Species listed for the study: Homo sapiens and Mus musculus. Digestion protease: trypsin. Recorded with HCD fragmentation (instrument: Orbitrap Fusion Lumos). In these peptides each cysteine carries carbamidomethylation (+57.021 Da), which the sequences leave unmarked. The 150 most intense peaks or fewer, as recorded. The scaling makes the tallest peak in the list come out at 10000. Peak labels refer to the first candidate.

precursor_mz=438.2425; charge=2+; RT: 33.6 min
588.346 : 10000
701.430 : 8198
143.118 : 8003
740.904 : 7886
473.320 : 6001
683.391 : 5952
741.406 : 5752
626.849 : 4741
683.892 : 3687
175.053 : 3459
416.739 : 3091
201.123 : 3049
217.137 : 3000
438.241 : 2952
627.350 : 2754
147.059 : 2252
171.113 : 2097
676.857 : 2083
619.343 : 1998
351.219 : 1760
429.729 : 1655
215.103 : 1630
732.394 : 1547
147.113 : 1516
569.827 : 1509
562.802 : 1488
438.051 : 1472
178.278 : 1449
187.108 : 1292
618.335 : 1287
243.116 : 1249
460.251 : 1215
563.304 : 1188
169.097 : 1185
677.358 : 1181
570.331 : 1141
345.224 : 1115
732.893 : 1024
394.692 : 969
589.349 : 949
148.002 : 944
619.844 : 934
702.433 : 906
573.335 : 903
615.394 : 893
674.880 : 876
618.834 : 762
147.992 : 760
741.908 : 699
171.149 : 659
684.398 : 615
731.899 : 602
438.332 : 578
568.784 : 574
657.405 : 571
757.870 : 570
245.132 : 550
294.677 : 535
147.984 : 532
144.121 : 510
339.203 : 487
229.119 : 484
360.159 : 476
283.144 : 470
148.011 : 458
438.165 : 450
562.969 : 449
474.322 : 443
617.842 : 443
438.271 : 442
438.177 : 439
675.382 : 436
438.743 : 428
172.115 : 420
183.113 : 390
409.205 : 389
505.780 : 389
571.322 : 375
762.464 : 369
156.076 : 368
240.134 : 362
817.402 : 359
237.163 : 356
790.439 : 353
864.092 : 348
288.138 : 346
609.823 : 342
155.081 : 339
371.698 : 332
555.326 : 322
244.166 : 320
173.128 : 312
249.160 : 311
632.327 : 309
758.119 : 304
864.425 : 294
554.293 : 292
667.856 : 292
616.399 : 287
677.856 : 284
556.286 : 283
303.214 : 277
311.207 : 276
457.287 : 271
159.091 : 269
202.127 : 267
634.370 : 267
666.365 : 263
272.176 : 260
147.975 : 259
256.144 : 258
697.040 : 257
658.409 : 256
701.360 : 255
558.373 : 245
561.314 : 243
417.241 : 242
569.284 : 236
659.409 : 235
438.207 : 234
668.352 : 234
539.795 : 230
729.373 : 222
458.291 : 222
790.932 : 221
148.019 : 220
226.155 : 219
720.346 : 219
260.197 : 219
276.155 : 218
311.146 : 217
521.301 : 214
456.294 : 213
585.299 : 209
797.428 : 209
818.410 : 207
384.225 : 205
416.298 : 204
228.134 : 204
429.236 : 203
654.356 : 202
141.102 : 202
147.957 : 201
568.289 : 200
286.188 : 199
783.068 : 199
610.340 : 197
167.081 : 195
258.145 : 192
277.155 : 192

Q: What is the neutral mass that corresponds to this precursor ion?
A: Take the m/z, subtract 1.00728, multiply what remains by 2, and you get 874.470 Da.

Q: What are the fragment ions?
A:
  147.059 a1+
  147.113 y1+
  175.053 b1+
  237.163 y4++
  286.188 y2-NH3+
  288.138 b2+
  294.677 y5++
  303.214 y2+
  351.219 y6++
  416.298 y3+
  429.236 precursor-H2O++
  429.729 precursor-NH3++
  438.241 precursor++
  438.743 precursor++ isotope
  456.294 y4-NH3+
  473.320 y4+
  474.322 y4+ isotope
  571.322 y5-NH3+
  588.346 y5+
  589.349 y5+ isotope
  701.430 y6+
  702.433 y6+ isotope
  729.373 b6+

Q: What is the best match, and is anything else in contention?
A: {"[+43.0058]-MLDGLRK": "highly likely"}

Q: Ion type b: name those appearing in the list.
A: b1, b2 and b6.

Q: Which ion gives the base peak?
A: m/z 588.346, ion y5+, the last 5 residues (DGLRK), charge 1+.